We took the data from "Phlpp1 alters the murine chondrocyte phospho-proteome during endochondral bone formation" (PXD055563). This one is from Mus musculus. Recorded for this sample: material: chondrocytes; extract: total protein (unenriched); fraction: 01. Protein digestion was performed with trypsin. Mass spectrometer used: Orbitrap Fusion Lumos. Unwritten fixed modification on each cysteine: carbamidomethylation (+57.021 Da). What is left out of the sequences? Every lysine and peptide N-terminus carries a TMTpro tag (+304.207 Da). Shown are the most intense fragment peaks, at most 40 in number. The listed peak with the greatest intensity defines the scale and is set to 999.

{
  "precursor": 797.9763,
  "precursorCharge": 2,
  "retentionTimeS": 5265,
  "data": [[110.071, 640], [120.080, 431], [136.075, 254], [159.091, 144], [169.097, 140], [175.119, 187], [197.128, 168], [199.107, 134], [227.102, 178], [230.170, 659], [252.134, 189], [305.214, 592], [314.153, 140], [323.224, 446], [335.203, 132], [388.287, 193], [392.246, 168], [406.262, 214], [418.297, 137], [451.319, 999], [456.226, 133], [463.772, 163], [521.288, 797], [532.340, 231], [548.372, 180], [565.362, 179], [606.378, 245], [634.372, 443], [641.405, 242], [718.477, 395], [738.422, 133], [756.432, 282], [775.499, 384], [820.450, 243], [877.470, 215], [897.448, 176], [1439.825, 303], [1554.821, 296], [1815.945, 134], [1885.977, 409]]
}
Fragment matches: 451.319 y1, 718.477 y4, 775.499 y5, 392.246 b1, 521.288 b2, 634.372 b3, 820.450 b4, 877.470 b5, 606.378 a3, 159.091 imm W, 305.214 tag ion
Rank 1: SEIWGPGLK
Confidence: 99%
Calculated mass: 1593.9376 Da; Mass error: +0.3 ppm; Intensity explained: 39%; Bond coverage: 6 of 8; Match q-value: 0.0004; From protein: Protein O-glucosyltransferase 2 (Poglut2, Q9JHP7); Location: 32-40